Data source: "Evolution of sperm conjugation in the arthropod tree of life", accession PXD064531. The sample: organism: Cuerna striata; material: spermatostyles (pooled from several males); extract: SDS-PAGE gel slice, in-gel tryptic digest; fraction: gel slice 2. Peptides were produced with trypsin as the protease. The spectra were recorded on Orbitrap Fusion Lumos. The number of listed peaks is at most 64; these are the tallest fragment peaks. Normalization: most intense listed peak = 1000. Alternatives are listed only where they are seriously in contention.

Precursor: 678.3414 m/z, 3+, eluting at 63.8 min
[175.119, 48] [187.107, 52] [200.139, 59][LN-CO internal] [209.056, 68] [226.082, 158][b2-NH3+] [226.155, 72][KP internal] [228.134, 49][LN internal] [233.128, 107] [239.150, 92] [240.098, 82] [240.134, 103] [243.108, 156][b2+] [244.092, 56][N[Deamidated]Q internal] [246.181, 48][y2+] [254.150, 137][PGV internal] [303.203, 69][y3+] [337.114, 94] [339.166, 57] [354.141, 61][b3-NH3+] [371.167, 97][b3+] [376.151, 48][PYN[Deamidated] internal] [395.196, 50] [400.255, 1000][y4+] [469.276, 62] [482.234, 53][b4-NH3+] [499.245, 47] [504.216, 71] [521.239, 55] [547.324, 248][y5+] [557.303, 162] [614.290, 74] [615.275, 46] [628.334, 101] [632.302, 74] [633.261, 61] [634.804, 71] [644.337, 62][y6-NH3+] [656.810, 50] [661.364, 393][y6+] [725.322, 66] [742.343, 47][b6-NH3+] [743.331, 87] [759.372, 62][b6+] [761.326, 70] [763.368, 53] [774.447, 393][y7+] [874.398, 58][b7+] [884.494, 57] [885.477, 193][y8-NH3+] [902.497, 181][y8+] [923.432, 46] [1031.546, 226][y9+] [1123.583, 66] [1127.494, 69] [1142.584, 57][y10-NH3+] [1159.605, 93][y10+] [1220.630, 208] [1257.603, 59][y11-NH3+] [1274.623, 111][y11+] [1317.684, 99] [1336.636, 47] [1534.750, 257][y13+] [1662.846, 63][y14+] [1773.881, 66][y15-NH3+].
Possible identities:
1. NQQKPYN[Deamidated]QEQLNFPGVK (0.98)
Modifications: deamidation on N7; Molecular formula: C90H137N25O29; Monoisotopic mass: 2032.0014 Da; Explained intensity: 65%; Backbone bonds with an ion: 13 of 16; Protein: Hemocyanin C-terminal domain-containing protein (g.21748, A0A1B6F5E8); Neutral mass: 2032.002 Da; Residues the ladder does not order: N1-Q2, P5-Y6, V16-K17